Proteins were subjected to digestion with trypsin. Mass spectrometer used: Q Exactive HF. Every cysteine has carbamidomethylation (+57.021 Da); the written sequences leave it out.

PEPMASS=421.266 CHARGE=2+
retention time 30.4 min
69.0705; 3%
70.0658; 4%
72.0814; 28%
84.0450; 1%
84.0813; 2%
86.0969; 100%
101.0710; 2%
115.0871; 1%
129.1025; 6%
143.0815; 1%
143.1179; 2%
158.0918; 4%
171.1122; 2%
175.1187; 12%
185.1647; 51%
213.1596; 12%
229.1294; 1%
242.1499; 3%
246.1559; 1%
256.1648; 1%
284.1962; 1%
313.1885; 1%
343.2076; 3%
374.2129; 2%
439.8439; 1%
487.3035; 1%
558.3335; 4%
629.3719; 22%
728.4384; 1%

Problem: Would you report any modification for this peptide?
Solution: No, nothing to report.

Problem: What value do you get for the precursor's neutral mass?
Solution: Neutral mass: 840.517 Da; formula: (m/z − 1.00728) × 2.

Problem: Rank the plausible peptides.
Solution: IVAALQAR (confidence 99%)

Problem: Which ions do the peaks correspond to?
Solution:
m/z 86.0969: imm. L/I
m/z 185.1647: a2
m/z 72.0814: imm. V
m/z 629.3719: y6
m/z 213.1596: b2
m/z 175.1187: y1
m/z 158.0918: y1-NH3
m/z 558.3335: y5
m/z 242.1499: int LQ
m/z 101.0710: imm. Q
m/z 171.1122: int VA
m/z 374.2129: y3
m/z 143.1179: int VA-CO
m/z 229.1294: y2-NH3
m/z 284.1962: b3
m/z 256.1648: int AAL
m/z 115.0871: int AA-CO
m/z 246.1559: y2
m/z 143.0815: int AA
m/z 728.4384: y7
m/z 313.1885: int ALQ
m/z 84.0450: imm. Q-NH3

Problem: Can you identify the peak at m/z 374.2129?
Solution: That's y3 at m/z 374.2129, in other words the last 3 residues (QAR), charge 1+.

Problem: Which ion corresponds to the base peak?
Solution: Identity of m/z 86.0969: imm. L/I - the immonium ion of leucine or isoleucine.

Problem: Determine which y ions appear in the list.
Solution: y1, y2, y3, y5, y6 and y7.